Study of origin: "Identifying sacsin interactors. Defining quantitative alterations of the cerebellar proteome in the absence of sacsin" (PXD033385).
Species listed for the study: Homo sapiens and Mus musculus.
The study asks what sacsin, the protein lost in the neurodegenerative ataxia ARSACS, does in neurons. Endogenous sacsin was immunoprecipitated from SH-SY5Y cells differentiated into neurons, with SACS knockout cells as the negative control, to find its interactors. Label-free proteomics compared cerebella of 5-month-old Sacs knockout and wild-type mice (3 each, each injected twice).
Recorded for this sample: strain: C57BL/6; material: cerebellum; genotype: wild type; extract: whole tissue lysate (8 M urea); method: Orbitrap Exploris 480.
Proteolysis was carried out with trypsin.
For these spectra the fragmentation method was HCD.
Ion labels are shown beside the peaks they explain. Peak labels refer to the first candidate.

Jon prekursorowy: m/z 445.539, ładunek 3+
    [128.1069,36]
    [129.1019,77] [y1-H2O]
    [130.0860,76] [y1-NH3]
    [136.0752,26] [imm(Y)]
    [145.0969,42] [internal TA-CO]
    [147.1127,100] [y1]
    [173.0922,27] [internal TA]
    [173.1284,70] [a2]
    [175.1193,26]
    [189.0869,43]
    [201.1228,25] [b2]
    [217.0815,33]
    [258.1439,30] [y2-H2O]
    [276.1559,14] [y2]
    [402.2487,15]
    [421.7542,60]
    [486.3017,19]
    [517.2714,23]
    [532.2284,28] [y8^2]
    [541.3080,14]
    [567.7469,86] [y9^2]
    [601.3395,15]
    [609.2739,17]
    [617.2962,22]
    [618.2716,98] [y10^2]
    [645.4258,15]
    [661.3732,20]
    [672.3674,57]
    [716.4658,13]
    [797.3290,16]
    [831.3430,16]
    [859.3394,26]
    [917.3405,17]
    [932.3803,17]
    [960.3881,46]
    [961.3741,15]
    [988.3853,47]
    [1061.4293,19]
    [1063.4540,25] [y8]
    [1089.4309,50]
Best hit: VTASDRYCYEK
Probability correct: 99%
Elemental formula: C57H87N15O20S | Calculated mass: 1333.5973 Da | Bond coverage: 5 of 10 | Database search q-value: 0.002 | Protein match: Disintegrin and metalloproteinase domain-containing protein 22 (Adam22, Q9R1V6) | Position in protein: 560-570 | Species: Mus musculus | Precursor neutral mass: 1333.595 Da